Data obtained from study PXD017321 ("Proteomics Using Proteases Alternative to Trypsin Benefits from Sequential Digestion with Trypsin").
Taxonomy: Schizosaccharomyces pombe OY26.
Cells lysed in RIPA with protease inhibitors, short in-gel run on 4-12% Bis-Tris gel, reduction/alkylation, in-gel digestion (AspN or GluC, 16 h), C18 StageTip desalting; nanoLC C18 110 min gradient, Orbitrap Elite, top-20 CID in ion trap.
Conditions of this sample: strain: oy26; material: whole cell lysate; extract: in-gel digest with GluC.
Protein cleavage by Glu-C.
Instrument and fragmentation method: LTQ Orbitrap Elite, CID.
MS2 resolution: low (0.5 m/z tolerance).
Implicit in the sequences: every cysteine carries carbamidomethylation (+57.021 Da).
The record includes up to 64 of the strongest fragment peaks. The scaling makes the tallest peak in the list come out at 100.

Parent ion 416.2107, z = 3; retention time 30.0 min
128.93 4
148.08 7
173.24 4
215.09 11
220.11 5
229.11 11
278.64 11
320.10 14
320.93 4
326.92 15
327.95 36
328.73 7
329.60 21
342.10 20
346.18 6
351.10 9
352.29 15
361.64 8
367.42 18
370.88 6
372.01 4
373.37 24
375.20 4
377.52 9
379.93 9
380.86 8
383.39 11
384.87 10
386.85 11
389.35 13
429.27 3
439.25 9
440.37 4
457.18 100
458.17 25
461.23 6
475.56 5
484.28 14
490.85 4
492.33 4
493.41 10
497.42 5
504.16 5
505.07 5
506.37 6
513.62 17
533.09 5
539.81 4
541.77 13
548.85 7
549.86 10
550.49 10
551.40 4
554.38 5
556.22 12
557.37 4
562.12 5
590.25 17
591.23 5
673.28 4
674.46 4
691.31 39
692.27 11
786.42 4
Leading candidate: RYHVTEKANE
Conf.: 99%
Competing matches: -
Chemical formula: C53H83N17O18; Theoretical neutral mass: 1245.6102 Da; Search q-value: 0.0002; Precursor neutral mass: 1245.610 Da
What each peak is:
148.08,y1 +E
461.23,y4 +KAN
590.25,y5 +E
691.31,y6 +T
346.18,y6 2+
320.10,b2 +RY
457.18,b3 +H
229.11,b3 2+
556.22,b4 +V
278.64,b4 2+
786.42,b6 +TE
493.41,b8 2+ +KA
550.49,b9 2+ +N
367.42,b9 3+
673.28,y6-H2O
439.25,b3-H2O
384.87,b6-H2O 2+
484.28,b8-H2O 2+
429.27,a3
458.17,b3 M+1
557.37,b4 M+1
591.23,y5 M+1
692.27,y6 M+1